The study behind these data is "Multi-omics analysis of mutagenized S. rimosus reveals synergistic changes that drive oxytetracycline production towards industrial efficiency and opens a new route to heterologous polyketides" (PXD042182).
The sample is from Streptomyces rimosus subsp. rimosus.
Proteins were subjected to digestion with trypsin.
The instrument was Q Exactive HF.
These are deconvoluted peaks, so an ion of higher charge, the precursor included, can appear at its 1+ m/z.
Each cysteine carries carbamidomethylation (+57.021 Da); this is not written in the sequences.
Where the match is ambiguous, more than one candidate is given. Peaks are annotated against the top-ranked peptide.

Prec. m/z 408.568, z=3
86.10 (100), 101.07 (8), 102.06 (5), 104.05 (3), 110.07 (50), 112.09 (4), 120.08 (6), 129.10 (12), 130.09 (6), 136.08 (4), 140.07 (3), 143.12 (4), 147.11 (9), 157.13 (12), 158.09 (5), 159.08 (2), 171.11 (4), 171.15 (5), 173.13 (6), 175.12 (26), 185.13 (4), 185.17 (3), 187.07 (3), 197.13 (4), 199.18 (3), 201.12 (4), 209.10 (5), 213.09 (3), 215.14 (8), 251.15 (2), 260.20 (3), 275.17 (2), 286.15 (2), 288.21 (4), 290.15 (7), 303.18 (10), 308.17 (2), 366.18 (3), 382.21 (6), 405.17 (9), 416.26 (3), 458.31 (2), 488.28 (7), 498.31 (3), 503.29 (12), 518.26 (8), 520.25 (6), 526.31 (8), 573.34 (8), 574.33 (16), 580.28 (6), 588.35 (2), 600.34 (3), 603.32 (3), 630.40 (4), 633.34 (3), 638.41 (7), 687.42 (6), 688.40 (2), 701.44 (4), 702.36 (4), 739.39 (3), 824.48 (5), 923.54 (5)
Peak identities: y1 +R at 175.12, y3 +GA at 303.18, y4 +L at 416.26, y5 +S at 503.29, y6 +A at 574.33, y7 +L at 687.42, y8 +H at 824.48, y1-NH3 at 158.09, y3-NH3 at 286.15, b2-NH3 at 213.09, b4-H2O at 382.21, b5-NH3 at 520.25, b6-NH3 at 633.34, a1 at 101.07, int VA-CO at 143.12, int LA-CO at 157.13, int AS at 159.08, int VA at 171.11, int TV-CO at 173.13, int LA at 185.13, int TV at 201.12, int AH at 209.10, int HL at 251.15, int VAH at 308.17, imm(L/I) at 86.10, imm(H) at 110.07, imm(R-NH3) at 112.09
Plausible peptides:
* QTVAHLASLGAR (0.99)
Modifications: none
Monoisotopic mass: 1222.6782 Da
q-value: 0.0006
Measured neutral mass: 1222.682 Da
Order not fixed by the main ion series: Q1-A4, G10-A11